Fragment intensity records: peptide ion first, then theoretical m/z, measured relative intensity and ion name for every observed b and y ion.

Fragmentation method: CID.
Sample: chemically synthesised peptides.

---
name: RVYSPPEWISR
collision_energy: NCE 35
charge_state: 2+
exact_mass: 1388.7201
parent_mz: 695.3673
peaks:
  256.177: 20  # b2
  262.151: 30  # y2
  375.235: 20  # y3
  419.240: 60  # b3
  442.735: 70  # y7^2+
  506.272: 220  # b4
  508.253: 70  # b8^2+
  561.314: 999  # y4
  564.795: 30  # b9^2+
  603.325: 20  # b5
  608.311: 30  # b10^2+
  700.378: 20  # b6
  787.410: 60  # y6
  829.420: 989  # b7
  884.462: 380  # y7
  971.495: 170  # y8
  1015.500: 250  # b8
  1128.584: 160  # b9
  1134.558: 280  # y9
  1215.616: 160  # b10
  1233.626: 340  # y10

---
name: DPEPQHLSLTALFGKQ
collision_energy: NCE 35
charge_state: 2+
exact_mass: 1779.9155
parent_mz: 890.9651
peaks:
  332.193: 24  # y3
  479.261: 36  # y4
  592.345: 24  # y5
  607.848: 12  # y11^2+
  651.838: 12  # b12^2+
  663.382: 24  # y6
  720.404: 250  # y13^2+
  725.372: 24  # b13^2+
  764.430: 36  # y7
  784.925: 36  # y14^2+
  817.384: 48  # b7
  833.452: 999  # y15^2+
  877.514: 12  # y8
  964.546: 59  # y9
  1017.500: 12  # b9
  1077.630: 36  # y10
  1189.585: 24  # b11
  1214.689: 36  # y11
  1302.669: 59  # b12
  1439.801: 36  # y13
  1449.737: 48  # b13
  1506.759: 12  # b14

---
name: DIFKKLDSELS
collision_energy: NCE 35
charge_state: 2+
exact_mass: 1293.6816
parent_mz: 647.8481
peaks:
  219.134: 106  # y2
  229.118: 242  # b2
  348.177: 30  # y3
  373.234: 45  # b6^2+
  376.187: 121  # b3
  430.747: 61  # b7^2+
  435.209: 106  # y4
  460.258: 30  # y8^2+
  474.263: 45  # b8^2+
  504.282: 76  # b4
  533.793: 999  # y9^2+
  538.785: 348  # b9^2+
  550.235: 30  # y5
  590.335: 379  # y10^2+
  595.327: 666  # b10^2+
  632.377: 242  # b5
  663.320: 45  # y6
  745.461: 409  # b6
  791.415: 469  # y7
  860.488: 787  # b7
  919.509: 379  # y8
  947.520: 121  # b8
  1066.578: 363  # y9
  1076.562: 379  # b9
  1189.646: 15  # b10

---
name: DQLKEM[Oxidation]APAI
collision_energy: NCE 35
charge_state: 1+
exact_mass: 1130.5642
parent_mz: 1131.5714
peaks:
  357.177: 30  # b3
  485.272: 30  # b4
  518.264: 20  # y5
  614.314: 190  # b5
  647.307: 10  # y6
  761.350: 220  # b6
  775.402: 120  # y7
  832.387: 999  # b7
  888.486: 120  # y8
  929.440: 40  # b8
  1000.477: 280  # b9
  1016.544: 230  # y9

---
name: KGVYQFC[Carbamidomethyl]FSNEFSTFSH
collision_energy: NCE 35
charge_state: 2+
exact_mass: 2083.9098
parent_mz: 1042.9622
peaks:
  390.177: 220  # y3
  448.255: 220  # b4
  491.225: 310  # y4
  515.744: 20  # b8^2+
  559.260: 130  # b9^2+
  576.314: 210  # b5
  578.257: 579  # y5
  601.759: 30  # y10^2+
  616.282: 20  # b10^2+
  680.803: 270  # b11^2+
  681.775: 50  # y11^2+
  723.382: 500  # b6
  725.325: 699  # y6
  754.337: 150  # b12^2+
  755.309: 70  # y12^2+
  797.853: 100  # b13^2+
  819.338: 60  # y13^2+
  848.377: 70  # b14^2+
  854.368: 280  # y7
  883.413: 440  # b7
  900.870: 160  # y14^2+
  921.911: 60  # b15^2+
  950.404: 70  # y15^2+
  965.427: 170  # b16^2+
  968.411: 490  # y8
  978.915: 240  # y16^2+
  1030.481: 430  # b8
  1055.443: 529  # y9
  1117.514: 280  # b9
  1202.511: 689  # y10
  1231.556: 310  # b10
  1360.599: 809  # b11
  1362.542: 999  # y11
  1507.667: 849  # b12
  1509.610: 859  # y12
  1594.699: 390  # b13
  1637.669: 160  # y13
  1695.747: 340  # b14
  1800.732: 270  # y14
  1842.816: 819  # b15
  1899.801: 20  # y15
  1929.848: 899  # b16
  1956.822: 70  # y16

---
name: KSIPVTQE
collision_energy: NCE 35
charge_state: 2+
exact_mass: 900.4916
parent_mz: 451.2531
peaks:
  148.060: 70  # y1
  216.134: 20  # b2
  276.119: 90  # y2
  313.697: 10  # b6^2+
  329.218: 649  # b3
  377.167: 260  # y3
  377.727: 40  # b7^2+
  426.271: 40  # b4
  476.235: 30  # y4
  525.340: 310  # b5
  573.288: 999  # y5
  626.387: 160  # b6
  686.372: 30  # y6
  754.446: 240  # b7

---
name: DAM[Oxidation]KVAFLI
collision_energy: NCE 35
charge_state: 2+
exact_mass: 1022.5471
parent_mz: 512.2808
peaks:
  187.071: 70  # b2
  231.604: 20  # b4^2+
  245.186: 509  # y2
  316.657: 30  # b6^2+
  334.107: 100  # b3
  390.191: 100  # b7^2+
  392.254: 410  # y3
  419.249: 280  # y7^2+
  446.733: 999  # b8^2+
  454.767: 120  # y8^2+
  462.202: 100  # b4
  463.292: 170  # y4
  561.270: 130  # b5
  562.360: 110  # y5
  632.307: 549  # b6
  690.455: 250  # y6
  779.376: 809  # b7
  837.490: 210  # y7
  892.460: 659  # b8

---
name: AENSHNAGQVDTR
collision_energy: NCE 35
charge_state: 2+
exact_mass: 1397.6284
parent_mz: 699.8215
peaks:
  276.167: 739  # y2
  373.693: 20  # y7^2+
  391.194: 90  # y3
  402.162: 20  # b4
  490.262: 120  # y4
  499.244: 100  # y9^2+
  504.728: 10  # b10^2+
  539.221: 130  # b5
  542.760: 100  # y10^2+
  562.242: 10  # b11^2+
  599.782: 270  # y11^2+
  612.766: 10  # b12^2+
  618.321: 70  # y5
  653.264: 220  # b6
  664.303: 70  # y12^2+
  675.342: 330  # y6
  724.301: 160  # b7
  746.379: 260  # y7
  781.322: 30  # b8
  860.422: 490  # y8
  909.381: 110  # b9
  997.481: 180  # y9
  1008.449: 110  # b10
  1084.513: 60  # y10
  1123.476: 999  # b11
  1198.556: 30  # y11
  1224.524: 40  # b12